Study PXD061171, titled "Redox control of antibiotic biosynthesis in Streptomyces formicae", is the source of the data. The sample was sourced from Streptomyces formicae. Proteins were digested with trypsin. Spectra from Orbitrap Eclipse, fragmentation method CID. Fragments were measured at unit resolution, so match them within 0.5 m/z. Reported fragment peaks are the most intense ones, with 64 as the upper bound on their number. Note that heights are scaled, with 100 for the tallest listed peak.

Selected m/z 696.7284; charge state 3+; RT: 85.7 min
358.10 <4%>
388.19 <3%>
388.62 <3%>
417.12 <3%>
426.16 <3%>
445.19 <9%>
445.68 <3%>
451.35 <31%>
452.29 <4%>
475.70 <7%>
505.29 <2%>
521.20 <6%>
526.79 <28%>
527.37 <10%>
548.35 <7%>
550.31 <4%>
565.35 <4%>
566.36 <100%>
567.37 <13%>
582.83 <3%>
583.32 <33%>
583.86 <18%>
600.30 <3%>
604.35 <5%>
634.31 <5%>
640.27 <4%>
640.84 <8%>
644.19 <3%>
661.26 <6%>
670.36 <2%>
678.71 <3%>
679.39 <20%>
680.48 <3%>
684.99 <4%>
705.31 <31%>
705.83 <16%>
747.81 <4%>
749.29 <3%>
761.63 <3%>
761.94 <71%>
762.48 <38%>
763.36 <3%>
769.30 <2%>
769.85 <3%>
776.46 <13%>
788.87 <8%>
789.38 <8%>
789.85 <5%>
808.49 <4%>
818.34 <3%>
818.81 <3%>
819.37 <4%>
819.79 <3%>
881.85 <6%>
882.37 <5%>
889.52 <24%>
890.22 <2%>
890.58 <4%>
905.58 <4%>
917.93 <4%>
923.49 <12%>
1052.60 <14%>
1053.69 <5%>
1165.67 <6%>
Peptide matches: {"[TMTpro]-AETGIIYIDEIDK[TMTpro]": "99%"}
PTMs: a TMTpro tag on the N-terminus and a TMTpro tag on K13; Formula: C82[13C]14H156N16[15N]4O30; Calculated monoisotopic mass: 2087.1647 Da; Error: -0.7 ppm; Backbone bonds with an ion: 9 of 12; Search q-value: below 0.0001; Protein: ATP-dependent Clp protease ATP-binding subunit ClpX (clpX, A0A291Q880); Residues: 179-191; Taxon: Streptomyces formicae; Residues whose order the peaks leave open: A1-E2, T3-I5
Assignments: 451.35 y1, 566.36 y2, 679.39 y3, 808.49 y4, 923.49 y5, 600.30 y7^2, 505.29 b2, 776.46 b5, 889.52 b6, 445.19 b6^2, 1052.60 b7, 526.79 b7^2, 1165.67 b8, 583.32 b8^2, 640.84 b9^2, 705.31 b10^2, 761.94 b11^2, 548.35 y2-H2O, 905.58 y5-H2O, 452.29 y1 13C, 567.37 y2 13C, 680.48 y3 13C, 1053.69 b7 13C